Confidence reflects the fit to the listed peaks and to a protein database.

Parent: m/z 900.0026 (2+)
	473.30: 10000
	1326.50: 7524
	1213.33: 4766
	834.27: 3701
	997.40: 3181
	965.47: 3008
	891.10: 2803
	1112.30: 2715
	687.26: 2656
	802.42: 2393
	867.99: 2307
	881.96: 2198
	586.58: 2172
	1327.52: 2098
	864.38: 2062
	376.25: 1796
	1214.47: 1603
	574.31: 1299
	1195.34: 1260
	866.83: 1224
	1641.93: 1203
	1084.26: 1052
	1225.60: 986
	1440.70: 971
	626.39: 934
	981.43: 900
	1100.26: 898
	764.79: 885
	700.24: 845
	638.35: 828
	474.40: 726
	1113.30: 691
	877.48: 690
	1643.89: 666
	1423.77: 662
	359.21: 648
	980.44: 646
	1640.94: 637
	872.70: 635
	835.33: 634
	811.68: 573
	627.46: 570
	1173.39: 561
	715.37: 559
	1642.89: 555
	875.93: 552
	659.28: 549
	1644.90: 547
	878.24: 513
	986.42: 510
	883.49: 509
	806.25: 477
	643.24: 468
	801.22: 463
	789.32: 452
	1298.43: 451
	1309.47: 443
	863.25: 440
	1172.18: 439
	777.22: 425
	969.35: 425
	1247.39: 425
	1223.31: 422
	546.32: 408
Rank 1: [TMT6plex]-ENTLFYSEIPK[TMT6plex]
Match probability: 99%
Modified residues: a TMT 6/10/11-plex tag on the N-terminus and a TMT 6/10/11-plex tag on K11 | Elemental formula: C78[13C]8H133N15[15N]2O24 | Intensity explained: 65% | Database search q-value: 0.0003 | Measured neutral mass: 1797.991 Da
Matched peaks: 376.25 -> y1; 473.30 -> y2 or b2; 546.32 -> a3; 574.31 -> b3; 586.58 -> y3; 659.28 -> a4; 687.26 -> b4; 715.37 -> y4; 802.42 -> y5; 834.27 -> b5; 835.33 -> b5 M+1; 891.10 -> parent-18^2; 965.47 -> y6; 969.35 -> a6; 980.44 -> b6-17; 997.40 -> b6; 1084.26 -> b7; 1112.30 -> y7; 1113.30 -> y7 M+1; 1195.34 -> b8-18; 1213.33 -> b8; 1214.47 -> b8 M+1; 1225.60 -> y8; 1326.50 -> y9 or b9; 1440.70 -> y10

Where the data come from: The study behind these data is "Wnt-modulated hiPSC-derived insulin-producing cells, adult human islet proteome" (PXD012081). This one is from Homo sapiens. The digest was prepared with trypsin. Note that the data were acquired on Orbitrap Fusion with CID fragmentation. Fragments were measured at unit resolution, so match them within 0.5 m/z.